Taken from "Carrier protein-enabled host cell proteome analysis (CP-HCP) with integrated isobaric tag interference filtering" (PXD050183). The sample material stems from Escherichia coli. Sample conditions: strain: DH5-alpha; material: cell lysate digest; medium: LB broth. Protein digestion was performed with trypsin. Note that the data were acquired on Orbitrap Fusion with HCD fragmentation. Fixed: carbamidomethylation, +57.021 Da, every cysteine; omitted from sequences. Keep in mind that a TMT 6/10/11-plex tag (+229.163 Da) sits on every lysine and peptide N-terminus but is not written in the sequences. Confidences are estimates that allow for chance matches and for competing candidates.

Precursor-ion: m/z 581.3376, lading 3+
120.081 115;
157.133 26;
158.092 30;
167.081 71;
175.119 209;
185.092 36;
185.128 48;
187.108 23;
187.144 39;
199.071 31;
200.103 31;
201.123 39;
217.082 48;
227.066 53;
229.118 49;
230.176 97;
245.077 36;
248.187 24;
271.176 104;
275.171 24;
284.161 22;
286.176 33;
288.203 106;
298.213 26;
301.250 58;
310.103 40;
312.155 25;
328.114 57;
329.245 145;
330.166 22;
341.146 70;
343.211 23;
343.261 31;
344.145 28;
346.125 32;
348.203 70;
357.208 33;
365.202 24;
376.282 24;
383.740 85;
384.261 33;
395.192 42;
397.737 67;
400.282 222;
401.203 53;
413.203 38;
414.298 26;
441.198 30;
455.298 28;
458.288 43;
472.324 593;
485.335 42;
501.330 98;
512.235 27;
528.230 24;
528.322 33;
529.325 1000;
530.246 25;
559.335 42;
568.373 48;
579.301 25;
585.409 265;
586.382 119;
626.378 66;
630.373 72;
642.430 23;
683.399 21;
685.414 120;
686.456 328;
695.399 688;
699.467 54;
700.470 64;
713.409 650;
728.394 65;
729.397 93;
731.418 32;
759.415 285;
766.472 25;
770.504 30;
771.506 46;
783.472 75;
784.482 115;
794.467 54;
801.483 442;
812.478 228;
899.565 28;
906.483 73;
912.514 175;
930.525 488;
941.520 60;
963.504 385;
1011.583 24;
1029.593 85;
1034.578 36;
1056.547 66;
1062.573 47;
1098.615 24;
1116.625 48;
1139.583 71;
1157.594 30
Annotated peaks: y1 at 175.119, y2 at 288.203, y4 at 472.324, y5 at 585.409, y6 at 686.456, y7 at 801.483, y8 at 930.525, y9 at 1029.593, y10 at 1116.625, b1 at 329.245, b2 at 400.282, b3 at 529.325, b4 at 626.378, b5 at 713.409, b6 at 812.478, b7 at 941.520, b8 at 1056.547, b9 at 1157.594, y1-NH3 at 158.092, y2-NH3 at 271.176, y3-NH3 at 384.261, y4-NH3 at 455.298, y5-NH3 at 568.373, y7-H2O at 783.472, y8-H2O at 912.514, y9-H2O at 1011.583, y10-H2O at 1098.615, b5-H2O at 695.399, b6-H2O at 794.467, b9-H2O at 1139.583, a3 at 501.330, a5 at 685.414, a6 at 784.482, internal-IA-CO at 157.133, internal-PS-H2O at 167.081, internal-PS at 185.092, internal-IA at 185.128, internal-SV at 187.108, internal-DT-H2O at 199.071, internal-VE-CO at 201.123, internal-DT at 217.082, internal-ED-H2O at 227.066, internal-VE at 229.118, internal-ED at 245.077, internal-PSV at 284.161, internal-TIA at 286.176, internal-IAI at 298.213, internal-DTI-H2O at 312.155, internal-EDT-H2O at 328.114, internal-DTI at 330.166, internal-VED at 344.145, internal-EDT at 346.125, internal-DTIA at 401.203, internal-EPSV at 413.203, internal-PSVED at 528.230
Assignment: VAEPSVEDTIAILR
Probability correct: 0.99
Molecular formula: C74[13C]4H133N18[15N]O25
Mass error: +4.9 ppm
Explained intensity: 74%
Bonds covered: 12 of 13
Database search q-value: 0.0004
Protein match: Chaperone protein ClpB (clpB, P63285)
Specificity: one end was not made by the enzyme
Residues the ladder does not order: A11-I12